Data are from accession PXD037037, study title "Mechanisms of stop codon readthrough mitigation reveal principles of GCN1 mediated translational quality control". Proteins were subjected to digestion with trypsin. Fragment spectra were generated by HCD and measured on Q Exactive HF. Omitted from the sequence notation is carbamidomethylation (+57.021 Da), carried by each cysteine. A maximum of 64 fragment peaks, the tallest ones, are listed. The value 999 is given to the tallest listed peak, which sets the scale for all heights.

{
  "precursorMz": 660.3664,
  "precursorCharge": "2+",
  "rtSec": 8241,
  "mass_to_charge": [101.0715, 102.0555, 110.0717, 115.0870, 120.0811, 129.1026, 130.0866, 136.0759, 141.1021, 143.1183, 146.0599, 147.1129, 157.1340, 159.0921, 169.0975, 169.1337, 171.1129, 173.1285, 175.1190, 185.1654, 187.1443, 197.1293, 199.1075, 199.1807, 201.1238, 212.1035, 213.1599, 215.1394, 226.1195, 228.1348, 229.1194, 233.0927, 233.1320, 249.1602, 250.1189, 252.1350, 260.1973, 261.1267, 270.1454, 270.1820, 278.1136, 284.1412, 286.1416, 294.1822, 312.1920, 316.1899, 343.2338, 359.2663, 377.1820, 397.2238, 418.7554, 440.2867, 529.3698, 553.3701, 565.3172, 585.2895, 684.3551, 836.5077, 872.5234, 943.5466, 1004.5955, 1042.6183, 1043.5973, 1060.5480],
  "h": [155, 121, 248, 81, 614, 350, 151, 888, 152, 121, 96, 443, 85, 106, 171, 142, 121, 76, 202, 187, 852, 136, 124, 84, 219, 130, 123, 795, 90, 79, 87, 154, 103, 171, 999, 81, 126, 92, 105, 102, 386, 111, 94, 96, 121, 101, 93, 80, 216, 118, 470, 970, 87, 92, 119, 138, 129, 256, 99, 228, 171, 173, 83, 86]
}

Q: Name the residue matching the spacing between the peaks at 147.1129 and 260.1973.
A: For a gap of 113.0844, the match is leucine or isoleucine (L/I), with residue mass 113.0841.

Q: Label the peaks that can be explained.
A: y1 = 147.1129, y2 = 260.1973, y3 = 359.2663, y5 = 529.3698, y9 = 943.5466, y10 = 1042.6183, b2 = 278.1136, b3 = 377.1820, y1-18 = 129.1026, y1-17 = 130.0866, a2 = 250.1189, int(GLV) = 270.1820, int(VAD) = 286.1416, E immonium = 102.0555, Y immonium = 136.0759

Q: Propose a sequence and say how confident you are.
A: NYVADVEGLVIK
Chance of being right: 99%
Next best: none close

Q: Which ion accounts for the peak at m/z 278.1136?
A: m/z 278.1136: b2, the first 2 residues (NY), charge 1+.